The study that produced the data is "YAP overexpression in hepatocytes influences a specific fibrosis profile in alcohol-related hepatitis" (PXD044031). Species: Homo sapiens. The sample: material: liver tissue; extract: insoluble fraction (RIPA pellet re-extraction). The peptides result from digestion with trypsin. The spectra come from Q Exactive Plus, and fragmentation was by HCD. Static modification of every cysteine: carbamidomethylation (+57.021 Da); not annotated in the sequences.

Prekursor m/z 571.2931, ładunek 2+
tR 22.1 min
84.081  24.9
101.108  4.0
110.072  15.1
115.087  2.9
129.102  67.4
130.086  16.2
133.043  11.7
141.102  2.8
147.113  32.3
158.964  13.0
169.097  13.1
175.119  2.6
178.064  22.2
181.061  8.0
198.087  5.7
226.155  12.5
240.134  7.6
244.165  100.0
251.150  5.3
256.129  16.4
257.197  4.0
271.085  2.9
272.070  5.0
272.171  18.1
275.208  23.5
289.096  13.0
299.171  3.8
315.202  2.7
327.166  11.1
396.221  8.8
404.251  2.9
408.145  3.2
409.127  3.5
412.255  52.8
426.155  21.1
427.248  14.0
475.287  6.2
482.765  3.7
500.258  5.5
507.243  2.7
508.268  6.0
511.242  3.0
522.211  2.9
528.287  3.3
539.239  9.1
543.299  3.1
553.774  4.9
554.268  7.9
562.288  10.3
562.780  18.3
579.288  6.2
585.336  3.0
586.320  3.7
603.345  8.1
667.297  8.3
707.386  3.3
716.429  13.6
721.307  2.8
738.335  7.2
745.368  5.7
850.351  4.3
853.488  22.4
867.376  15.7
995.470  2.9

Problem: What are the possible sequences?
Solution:
1) CQHLQAEKK: 99%

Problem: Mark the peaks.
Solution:
imm. K-NH3 84.081
imm. K 101.108
imm. H 110.072
y1-H2O 129.102
y1-NH3 130.086
a1 133.043
y1 147.113
y2-H2O 257.197
b2-H2O 271.085
b2-NH3 272.070
y2 275.208
b2 289.096
y3 404.251
b3-H2O 408.145
b3-NH3 409.127
b3 426.155
y7^2 427.248
y4 475.287
y8-NH3^2 482.765
a4 511.242
b4-NH3 522.211
b4 539.239
p-H2O^2 562.288
p-NH3^2 562.780
y5-H2O 585.336
y5-NH3 586.320
y5 603.345
b5 667.297
y6 716.429
b6-NH3 721.307
b6 738.335
b7-NH3 850.351
y7 853.488
b7 867.376
b8 995.470

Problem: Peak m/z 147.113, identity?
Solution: The peak at m/z 147.113 comes from y1, that is, the last residue (K), charge 1+.